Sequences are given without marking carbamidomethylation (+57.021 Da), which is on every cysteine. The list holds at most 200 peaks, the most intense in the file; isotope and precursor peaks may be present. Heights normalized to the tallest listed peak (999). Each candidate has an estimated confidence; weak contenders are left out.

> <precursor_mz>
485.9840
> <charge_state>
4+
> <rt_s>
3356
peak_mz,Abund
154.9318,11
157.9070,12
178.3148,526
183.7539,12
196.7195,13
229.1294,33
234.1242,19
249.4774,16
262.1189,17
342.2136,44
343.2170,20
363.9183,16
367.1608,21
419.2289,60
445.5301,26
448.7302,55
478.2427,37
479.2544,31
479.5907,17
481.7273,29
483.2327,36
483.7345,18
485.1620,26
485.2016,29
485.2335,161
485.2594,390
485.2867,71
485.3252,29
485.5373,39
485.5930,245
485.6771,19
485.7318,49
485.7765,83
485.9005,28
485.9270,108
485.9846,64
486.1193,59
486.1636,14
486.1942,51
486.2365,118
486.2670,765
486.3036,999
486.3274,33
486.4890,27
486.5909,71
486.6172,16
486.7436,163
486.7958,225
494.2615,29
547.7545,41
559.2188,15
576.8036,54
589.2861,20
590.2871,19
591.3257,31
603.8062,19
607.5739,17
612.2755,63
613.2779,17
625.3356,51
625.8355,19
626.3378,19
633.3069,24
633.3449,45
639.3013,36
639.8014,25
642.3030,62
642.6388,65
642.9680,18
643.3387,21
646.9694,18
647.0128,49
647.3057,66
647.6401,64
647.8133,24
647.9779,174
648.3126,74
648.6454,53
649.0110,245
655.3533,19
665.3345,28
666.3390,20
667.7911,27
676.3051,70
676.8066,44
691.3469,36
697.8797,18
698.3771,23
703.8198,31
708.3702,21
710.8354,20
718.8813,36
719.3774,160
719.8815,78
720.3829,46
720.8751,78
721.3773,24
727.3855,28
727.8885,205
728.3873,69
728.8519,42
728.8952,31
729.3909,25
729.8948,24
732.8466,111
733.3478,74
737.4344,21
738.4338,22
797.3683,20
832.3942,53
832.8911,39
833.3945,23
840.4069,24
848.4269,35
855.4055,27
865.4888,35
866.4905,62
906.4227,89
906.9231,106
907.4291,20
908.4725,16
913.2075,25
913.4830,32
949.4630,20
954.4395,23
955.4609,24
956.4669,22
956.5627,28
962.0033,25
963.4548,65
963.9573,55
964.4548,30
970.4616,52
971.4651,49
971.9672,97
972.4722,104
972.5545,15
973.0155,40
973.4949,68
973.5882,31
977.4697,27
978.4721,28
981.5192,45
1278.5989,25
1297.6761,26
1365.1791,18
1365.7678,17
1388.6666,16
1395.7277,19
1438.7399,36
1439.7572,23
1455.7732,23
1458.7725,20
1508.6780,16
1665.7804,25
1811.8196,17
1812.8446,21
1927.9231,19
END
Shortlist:
- NFRTEHYEEQIEAFK [0.99]
PTMs: none | Chemical formula: C87H125N23O28 | Calculated mass: 1939.9064 Da | Error: +0.2 ppm | Bond coverage: 10 of 14 | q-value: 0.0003 | Organism: Homo sapiens | Measured neutral mass: 1939.907 Da | Order taken from the database: N1-F2, R3-T4, H6-Y7, A13-F14
Fragment annotation:
234.1242	a2
262.1189	b2
445.5301	b10+++
478.2427	z4
481.7273	prec-NH3++++
483.2327	c7++
483.7345	c7++ isotope
485.9846	prec++++
494.2615	y4
547.7545	c8++
559.2188	int(EHYE)
591.3257	z5
612.2755	c9++
647.6401	prec+++
665.3345	c5
666.3390	c5 isotope
667.7911	b10++
676.3051	c10++
676.8066	c10++ isotope
703.8198	z11++
719.3774	z6
720.3829	z6 isotope
732.8466	c11++
733.3478	c11++ isotope
797.3683	c12++
832.3942	z13++
832.8911	z13++ isotope
833.3945	z13++ 2nd isotope
840.4069	y13++
848.4269	z7
906.4227	c14++
906.9231	c14++ isotope
907.4291	c14++ 2nd isotope
964.4548	c7-H
977.4697	z8
978.4721	z8+H
1278.5989	z10+H
1811.8196	c14

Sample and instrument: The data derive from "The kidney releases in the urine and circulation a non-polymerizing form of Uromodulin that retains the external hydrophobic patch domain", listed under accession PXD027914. Sample source (organism): Homo sapiens. The study asks whether a non-polymerizing form of uromodulin that keeps the external hydrophobic patch (THP+EHP) exists in urine and serum. Uromodulin was immunoprecipitated from human urine (after removing polymerizing THP) or from serum and digested with trypsin or chymotrypsin to map its C terminus by LC-MS/MS with different fragmentation modes. Sample conditions: method: Orbitrap Fusion Lumos, trypsin digest, EThcD. The protease here was trypsin. Fragmentation by EThcD.